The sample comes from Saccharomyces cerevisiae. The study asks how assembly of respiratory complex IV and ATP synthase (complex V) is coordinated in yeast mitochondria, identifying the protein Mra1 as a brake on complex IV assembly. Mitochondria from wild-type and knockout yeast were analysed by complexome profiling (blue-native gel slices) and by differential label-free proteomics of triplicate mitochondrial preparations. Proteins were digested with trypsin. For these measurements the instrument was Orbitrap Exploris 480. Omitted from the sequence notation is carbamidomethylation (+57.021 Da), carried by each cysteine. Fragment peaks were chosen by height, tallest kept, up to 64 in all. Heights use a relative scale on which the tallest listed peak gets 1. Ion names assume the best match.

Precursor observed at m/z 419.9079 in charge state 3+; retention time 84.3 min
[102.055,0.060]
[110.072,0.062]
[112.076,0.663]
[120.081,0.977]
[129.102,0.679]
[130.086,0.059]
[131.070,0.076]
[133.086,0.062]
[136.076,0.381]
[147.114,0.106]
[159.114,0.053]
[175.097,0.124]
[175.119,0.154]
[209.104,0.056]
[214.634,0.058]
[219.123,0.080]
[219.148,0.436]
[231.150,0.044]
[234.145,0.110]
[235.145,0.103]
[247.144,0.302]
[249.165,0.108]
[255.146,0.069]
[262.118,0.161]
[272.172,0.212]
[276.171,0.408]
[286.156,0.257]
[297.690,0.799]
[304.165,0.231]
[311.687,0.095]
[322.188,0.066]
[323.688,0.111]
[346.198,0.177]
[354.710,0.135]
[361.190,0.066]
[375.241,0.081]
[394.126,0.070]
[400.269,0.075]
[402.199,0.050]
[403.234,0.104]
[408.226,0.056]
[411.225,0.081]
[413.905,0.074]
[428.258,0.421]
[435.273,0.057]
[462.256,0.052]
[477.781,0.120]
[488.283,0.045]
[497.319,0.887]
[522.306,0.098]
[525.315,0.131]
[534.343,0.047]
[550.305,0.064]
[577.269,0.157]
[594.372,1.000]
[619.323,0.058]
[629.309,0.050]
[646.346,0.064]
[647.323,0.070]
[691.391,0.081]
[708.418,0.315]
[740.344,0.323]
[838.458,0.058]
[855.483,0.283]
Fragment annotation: y1 = 175.119; y2 = 272.172; y3 = 400.269; y4 = 497.319; y4++ = 249.165; y5 = 594.372; y5++ = 297.690; y6 = 708.418; y6++ = 354.710; y7 = 855.483; y8++ = 477.781; b2 = 304.165; b3 = 403.234; b4 = 550.305; y2-NH3 = 255.146; y6-NH3 = 691.391; y6-NH3++ = 346.198; y7-NH3 = 838.458; b2-H2O = 286.156; b5-NH3 = 647.323; a1 = 129.102; a2 = 276.171; a3 = 375.241; a4 = 522.306; prec-H2O+++ = 413.905; internal FV-CO = 219.148; internal FV = 247.144; internal FN = 262.118; internal VFN = 361.190; immonium F = 120.081
Sequence: [+27.9949]-KFVFNPPKPR, 0.25; else K[+27.9949]FVFNPPKPR, 0.05
Observed mass: 1256.702 Da